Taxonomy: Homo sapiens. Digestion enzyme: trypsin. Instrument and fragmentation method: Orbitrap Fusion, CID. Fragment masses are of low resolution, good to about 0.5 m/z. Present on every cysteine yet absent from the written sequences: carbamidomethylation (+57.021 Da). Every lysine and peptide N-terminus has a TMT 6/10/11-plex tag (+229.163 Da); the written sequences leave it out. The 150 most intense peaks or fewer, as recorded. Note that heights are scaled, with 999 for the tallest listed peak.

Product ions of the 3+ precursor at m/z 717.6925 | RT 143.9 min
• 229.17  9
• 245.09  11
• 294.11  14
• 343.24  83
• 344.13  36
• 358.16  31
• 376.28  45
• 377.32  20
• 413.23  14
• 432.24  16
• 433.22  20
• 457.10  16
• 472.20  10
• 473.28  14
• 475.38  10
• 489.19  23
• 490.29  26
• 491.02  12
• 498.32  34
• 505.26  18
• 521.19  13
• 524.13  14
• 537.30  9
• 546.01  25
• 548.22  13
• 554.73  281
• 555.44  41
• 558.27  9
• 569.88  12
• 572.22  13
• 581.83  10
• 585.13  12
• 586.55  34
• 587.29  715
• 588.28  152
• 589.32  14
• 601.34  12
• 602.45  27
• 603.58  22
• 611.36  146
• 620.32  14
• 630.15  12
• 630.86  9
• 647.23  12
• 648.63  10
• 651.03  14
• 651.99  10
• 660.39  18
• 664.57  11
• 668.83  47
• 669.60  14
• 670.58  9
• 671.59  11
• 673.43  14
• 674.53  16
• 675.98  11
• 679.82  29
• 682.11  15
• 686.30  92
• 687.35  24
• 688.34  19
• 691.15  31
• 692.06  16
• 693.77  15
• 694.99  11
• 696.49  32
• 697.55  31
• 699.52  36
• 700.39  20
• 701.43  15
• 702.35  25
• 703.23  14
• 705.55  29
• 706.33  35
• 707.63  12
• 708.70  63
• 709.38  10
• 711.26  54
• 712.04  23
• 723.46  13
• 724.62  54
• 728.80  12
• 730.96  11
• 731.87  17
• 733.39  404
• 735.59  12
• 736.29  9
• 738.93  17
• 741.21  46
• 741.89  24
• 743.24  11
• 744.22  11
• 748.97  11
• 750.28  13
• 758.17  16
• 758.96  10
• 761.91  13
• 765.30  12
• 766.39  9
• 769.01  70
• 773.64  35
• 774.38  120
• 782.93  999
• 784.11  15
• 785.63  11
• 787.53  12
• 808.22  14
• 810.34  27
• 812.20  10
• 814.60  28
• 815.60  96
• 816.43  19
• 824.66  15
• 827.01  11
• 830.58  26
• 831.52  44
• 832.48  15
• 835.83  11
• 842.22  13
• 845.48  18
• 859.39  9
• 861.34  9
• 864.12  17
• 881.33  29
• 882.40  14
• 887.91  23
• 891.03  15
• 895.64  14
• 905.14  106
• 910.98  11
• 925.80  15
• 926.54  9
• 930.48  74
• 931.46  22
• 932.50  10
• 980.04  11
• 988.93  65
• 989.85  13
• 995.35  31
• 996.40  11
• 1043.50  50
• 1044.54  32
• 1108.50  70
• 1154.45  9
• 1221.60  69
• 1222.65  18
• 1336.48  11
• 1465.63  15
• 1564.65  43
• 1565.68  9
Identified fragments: 343.24 is y3; 490.29 is y4; 554.73 is b9^2+; 587.29 is y5; 588.28 is y5 isotope; 602.45 is b10-18^2+; 611.36 is b10^2+; 668.83 is b11^2+; 686.30 is y6; 687.35 is y6 isotope; 733.39 is b12^2+; 782.93 is b13^2+; 810.34 is b6; 815.60 is y7 or y15^2+; 831.52 is b14^2+; 881.33 is b7; 882.40 is b7 isotope; 905.14 is b15^2+; 930.48 is y8; 931.46 is y8 isotope; 988.93 is b17^2+; 995.35 is b8; 996.40 is b8 isotope; 1043.50 is y9; 1044.54 is y9 isotope; 1108.50 is b9; 1221.60 is b10; 1222.65 is b10 isotope; 1564.65 is b13; 1565.68 is b13 isotope
Candidates:
1. GSM(ox)SDSANILDEVPFPAR (0.99)
Modifications: oxidation on M3; Monoisotopic mass: 2150.0517 Da; Precursor mass error: +1.9 ppm; Cleavages seen: 11 of 17